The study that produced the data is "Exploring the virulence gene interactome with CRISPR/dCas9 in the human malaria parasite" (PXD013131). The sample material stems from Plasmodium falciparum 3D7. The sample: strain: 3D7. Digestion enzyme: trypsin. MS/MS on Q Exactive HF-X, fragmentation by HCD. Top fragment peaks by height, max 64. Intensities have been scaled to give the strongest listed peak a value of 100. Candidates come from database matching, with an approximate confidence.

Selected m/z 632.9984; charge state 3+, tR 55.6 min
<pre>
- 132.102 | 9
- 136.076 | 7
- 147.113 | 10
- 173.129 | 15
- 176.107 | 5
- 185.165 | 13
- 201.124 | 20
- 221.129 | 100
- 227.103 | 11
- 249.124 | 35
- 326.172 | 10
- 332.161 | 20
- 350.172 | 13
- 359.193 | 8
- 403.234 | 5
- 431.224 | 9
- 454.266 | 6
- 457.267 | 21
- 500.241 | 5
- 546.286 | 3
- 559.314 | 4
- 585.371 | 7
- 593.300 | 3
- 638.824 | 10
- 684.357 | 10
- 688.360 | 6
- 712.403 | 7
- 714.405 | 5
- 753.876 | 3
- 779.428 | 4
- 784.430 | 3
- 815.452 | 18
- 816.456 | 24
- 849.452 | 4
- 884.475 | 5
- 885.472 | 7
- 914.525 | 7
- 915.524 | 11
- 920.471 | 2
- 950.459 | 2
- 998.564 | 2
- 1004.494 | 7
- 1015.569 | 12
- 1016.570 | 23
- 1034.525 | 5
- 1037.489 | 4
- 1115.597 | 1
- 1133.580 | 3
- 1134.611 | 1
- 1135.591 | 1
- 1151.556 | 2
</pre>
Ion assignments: 147.113 -> y1 +K, 920.471 -> y8, 593.300 -> y10(2+) +HQ, 500.241 -> b4, 712.403 -> b6 +IV, 849.452 -> b7 +H, 546.286 -> b9(2+) +QN, 638.824 -> b11(2+) +NA, 688.360 -> b12(2+) +V, 753.876 -> b13(2+) +M
Best candidate: RLDDIVHQNNAVMMLK
Probability: 90%
Elemental formula: C80H137N25O24S2
Monoisotopic mass: 1895.9710 Da
Matched intensity: 10%
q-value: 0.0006
Organism: Plasmodium falciparum
Precursor neutral mass: 1895.973 Da
Residues whose order the peaks leave open: R1-D4, I5-V6, N10-A11, M14-L15